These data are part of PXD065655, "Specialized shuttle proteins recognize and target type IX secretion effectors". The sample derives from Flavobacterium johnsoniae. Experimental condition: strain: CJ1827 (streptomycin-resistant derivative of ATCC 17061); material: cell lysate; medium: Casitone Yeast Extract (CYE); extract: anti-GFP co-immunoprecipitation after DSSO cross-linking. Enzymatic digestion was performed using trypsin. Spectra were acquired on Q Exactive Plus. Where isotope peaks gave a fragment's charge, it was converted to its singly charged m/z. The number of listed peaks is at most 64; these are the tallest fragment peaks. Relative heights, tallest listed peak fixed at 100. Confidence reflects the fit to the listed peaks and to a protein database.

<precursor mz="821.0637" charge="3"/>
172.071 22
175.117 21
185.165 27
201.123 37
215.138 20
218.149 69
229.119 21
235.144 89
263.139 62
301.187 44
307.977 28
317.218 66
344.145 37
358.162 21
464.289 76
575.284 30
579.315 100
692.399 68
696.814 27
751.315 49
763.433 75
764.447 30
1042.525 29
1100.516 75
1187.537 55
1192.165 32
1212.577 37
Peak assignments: y2 +AK (218.149) | y3 +V (317.218) | y4 +F (464.289) | y5 +N[Deamidated] (579.315) | y6 +L (692.399) | y7 +A (763.433) | b2 +VY (263.139) | b6 (751.315) | y2-17 (201.123) | a2 (235.144) | internal GN (172.071) | internal EV (229.119) | internal EEV (358.162)
Peptide candidates:
* VYTEEEVLANTGNDYALN[Deamidated]FVAK (probable)
Mods: deamidation on N18; Precursor error: -0.2 ppm; Cleavages seen: 8 of 21; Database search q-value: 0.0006; Species: Flavobacterium johnsoniae; Measured neutral mass: 2460.169 Da; Stretches of unproven order: V1-Y2, T3-E6, V7-Y15, A21-K22